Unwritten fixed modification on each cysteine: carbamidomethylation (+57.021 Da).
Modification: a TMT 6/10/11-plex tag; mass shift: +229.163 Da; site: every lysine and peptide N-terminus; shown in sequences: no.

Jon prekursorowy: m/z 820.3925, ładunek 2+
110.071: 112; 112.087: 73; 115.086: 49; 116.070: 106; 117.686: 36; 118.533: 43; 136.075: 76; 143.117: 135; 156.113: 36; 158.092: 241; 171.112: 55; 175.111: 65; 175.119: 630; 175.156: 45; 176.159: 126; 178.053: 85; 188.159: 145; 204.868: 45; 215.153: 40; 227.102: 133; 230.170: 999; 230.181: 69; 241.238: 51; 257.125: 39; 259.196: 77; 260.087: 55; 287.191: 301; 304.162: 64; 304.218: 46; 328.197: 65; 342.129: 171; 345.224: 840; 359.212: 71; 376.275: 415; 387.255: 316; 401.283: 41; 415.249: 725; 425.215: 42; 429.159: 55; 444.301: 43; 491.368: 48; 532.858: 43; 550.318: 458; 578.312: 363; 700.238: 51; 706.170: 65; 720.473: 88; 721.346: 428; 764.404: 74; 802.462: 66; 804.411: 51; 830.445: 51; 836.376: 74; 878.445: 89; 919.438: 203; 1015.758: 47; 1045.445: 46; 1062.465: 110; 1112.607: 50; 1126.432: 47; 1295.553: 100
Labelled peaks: 175.12 y1 +R, 345.22 y3 +GL, 721.35 y7, 836.38 y8 +D, 1062.47 y10 +PE, 287.19 b1 +G, 415.25 b2 +Q, 578.31 b3 +Y, 804.41 b5 +PE, 919.44 b6 +D, 1295.55 b10, 158.09 y1-NH3, 328.20 y3-NH3, 1045.45 y10-NH3, 259.20 a1, 387.26 a2, 550.32 a3, 143.12 internal GL-CO, 171.11 internal GL, 227.10 internal PE, 260.09 internal SDG, 342.13 internal PED, 429.16 internal PEDS, 112.09 imm. R-NH3, 136.08 imm. Y, 230.17 tag ion
Candidate sequences:
#1 GQYPEDSSSDGLR (almost certain, 99%)
Modified residues: only the fixed ones
Molecular formula: C65[13C]4H107N18[15N]O27
Calculated monoisotopic mass: 1638.7688 Da
Mass error: +1.0 ppm
Bond coverage: 7 of 12
Protein match: Homocysteine-responsive endoplasmic reticulum-resident ubiquitin-like domain member 1 protein (HERPUD1, Q15011)
Residues: 114-126
Protein's organism: Homo sapiens
Measured neutral mass: 1638.770 Da

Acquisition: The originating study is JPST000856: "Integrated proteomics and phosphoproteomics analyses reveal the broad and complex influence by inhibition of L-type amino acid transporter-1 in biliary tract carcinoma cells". The analysed material came from Homo sapiens. Experimental condition: strain: KKU-100; material: biliary tract cancer cells; extract: whole proteome. Digestion of the proteins employed trypsin. Tandem mass spectra were obtained on Q Exactive.